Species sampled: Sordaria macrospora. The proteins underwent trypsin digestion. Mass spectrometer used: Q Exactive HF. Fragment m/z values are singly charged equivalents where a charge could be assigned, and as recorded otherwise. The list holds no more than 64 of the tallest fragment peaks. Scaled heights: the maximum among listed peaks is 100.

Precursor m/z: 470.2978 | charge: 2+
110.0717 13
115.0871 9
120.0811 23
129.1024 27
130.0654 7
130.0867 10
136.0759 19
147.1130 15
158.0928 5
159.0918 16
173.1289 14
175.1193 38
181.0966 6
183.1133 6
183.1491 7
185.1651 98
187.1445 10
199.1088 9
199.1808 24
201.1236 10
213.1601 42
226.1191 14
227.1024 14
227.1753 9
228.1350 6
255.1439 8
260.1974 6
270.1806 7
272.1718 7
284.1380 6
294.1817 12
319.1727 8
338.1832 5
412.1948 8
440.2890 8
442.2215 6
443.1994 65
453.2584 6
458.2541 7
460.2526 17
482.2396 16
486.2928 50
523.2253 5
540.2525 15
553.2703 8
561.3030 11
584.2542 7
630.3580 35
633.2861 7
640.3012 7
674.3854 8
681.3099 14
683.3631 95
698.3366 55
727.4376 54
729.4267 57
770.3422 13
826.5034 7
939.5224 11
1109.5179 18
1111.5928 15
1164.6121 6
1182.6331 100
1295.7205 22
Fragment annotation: 147.11 is y1; 260.20 is y2; 486.29 is y4; 727.44 is y7; 826.50 is y8; 213.16 is b2; 270.18 is b3; 129.10 is y1-H2O; 130.09 is y1-NH3; 185.17 is a2; 228.14 is int VGA
Top hit: IVGAIPT[Formyl]IK
P(correct): 85%
Other contenders: nothing close
Chemical formula: C44H78N10O12 | Theoretical neutral mass: 938.5801 Da | Precursor error: +1.0 ppm | Explained intensity: 26% | Bond coverage: 6 of 8 | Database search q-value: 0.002 | Species: Sordaria macrospora | Observed mass: 938.581 Da | Order not shown by the fragments: A4-I5, P6-T7